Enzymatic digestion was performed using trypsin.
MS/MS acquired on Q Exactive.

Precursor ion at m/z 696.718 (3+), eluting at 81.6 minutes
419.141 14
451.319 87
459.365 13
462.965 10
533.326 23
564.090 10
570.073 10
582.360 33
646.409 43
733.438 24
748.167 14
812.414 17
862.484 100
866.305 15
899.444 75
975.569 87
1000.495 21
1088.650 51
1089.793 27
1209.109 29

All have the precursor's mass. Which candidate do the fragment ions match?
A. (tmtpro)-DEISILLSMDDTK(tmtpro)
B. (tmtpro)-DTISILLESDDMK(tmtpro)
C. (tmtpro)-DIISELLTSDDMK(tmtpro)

C
Number of matched b and y ions: 5 for A, 4 for B and 11 for C.

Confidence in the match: firm, 99%
Labelled peaks: 419.141 is internal TSDD, 451.319 is y1, 533.326 is b2, 582.360 is y2, 646.409 is b3, 733.438 is b4, 812.414 is y4, 862.484 is b5, 899.444 is y5, 975.569 is b6, 1000.495 is y6, 1088.650 is b7